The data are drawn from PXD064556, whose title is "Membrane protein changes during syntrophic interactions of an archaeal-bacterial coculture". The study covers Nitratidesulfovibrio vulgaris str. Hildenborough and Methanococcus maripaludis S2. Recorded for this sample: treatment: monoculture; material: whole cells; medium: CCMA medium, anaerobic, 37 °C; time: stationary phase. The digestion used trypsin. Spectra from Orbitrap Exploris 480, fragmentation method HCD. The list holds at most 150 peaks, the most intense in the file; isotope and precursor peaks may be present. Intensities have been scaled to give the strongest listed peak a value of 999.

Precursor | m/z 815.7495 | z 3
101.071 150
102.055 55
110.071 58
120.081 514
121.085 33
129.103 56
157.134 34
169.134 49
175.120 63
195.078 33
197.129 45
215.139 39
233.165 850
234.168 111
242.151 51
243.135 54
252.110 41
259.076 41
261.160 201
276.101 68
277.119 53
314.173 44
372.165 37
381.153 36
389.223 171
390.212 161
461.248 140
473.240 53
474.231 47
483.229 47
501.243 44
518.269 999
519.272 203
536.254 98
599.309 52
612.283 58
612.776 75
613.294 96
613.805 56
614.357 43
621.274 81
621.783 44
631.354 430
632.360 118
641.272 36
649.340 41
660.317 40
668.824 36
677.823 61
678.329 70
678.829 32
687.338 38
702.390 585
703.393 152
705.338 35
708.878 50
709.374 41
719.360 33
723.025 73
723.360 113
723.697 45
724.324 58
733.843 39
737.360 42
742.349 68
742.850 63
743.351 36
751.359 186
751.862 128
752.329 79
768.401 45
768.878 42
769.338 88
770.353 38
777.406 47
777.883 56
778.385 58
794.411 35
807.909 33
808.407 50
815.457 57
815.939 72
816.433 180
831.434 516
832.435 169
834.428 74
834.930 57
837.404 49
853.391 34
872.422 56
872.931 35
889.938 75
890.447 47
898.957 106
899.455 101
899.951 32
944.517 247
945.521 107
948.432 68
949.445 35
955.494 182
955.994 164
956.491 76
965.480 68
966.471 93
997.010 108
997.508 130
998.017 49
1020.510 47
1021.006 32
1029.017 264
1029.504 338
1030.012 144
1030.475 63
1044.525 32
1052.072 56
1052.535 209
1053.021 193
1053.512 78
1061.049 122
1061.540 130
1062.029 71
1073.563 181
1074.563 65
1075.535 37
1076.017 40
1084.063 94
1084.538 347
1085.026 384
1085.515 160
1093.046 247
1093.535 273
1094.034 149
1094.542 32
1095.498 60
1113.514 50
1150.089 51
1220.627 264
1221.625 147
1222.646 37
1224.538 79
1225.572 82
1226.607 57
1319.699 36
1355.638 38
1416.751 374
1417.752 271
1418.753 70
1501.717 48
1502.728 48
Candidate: FIQM(+15.99)LENHPVFELEALGASQR
ID confidence: 0.99
Calculated mass: 2444.2158 Da
Precursor error: +4.4 ppm
Intensity explained: 69%
Protein: Aspartate-semialdehyde dehydrogenase (asd, Q6LXG0)
Fragment ions:
y5: 518.269
a2: 233.165
y7: 702.390
y8: 831.434
immonium F: 120.081
y6: 631.354
y13: 1416.751
y19-17^2: 1084.538
y13 isotope: 1417.752
y18^2: 1029.017
y11: 1220.627
y9: 944.517
y19^2: 1093.046
y5 isotope: 519.272
b2: 261.160
b12^2: 751.359
y17^2: 955.494
y10: 1073.563
b3: 389.223
y8 isotope: 832.435
y17^2 isotope: 955.994
y3: 390.212
y7 isotope: 703.393
immonium Q: 101.071
y11 isotope: 1221.625
y4: 461.248
y18-64^2 isotope: 997.508
b12^2 isotope: 751.862
y19-64^2: 1061.049
y6 isotope: 632.360
a2 isotope: 234.168
y18-64^2: 997.010
y9 isotope: 945.521
y16^2: 898.957
y16^2 isotope: 899.455
b4: 536.254
y17^2 2nd isotope: 956.491
y16-18^2: 889.938
y15^2: 834.428
b11-17^2: 678.329
y13 2nd isotope: 1418.753
int(QM(+15.99)): 276.101
b8-64: 965.480
b12-18^2: 742.349
y10 isotope: 1074.563
b12-18^2 isotope: 742.850
y1: 175.120
b6: 778.385
immonium H: 110.071
y15^2 isotope: 834.930
b14^2: 872.422
immonium E: 102.055
int(LE): 243.135
int(PVFE): 473.240
int(FE): 277.119
int(IQ): 242.151
b13^2 isotope: 808.407
y13^2: 708.878
int(PV-28): 169.134
y18-64^2 2nd isotope: 998.017
b12 isotope: 1502.728
b12: 1501.717
y16-18^2 isotope: 890.447
y14^2: 777.406
y18-17^2: 1020.510
y14-18^2: 768.401
int(PV): 197.129
int(LEA): 314.173
y5-17: 501.243
y13^2 isotope: 709.374
b5: 649.340
int(NH): 252.110
int(LE-28): 215.139
b11-17: 1355.638
y12: 1319.699
int(ENH): 381.153
b12-18^2 2nd isotope: 743.351
precursor-64^3: 794.411
b14^2 isotope: 872.931
immonium F isotope: 121.085
b13^2: 807.909
y16^2 2nd isotope: 899.951
b11-17^2 isotope: 678.829
y18-17^2 isotope: 1021.006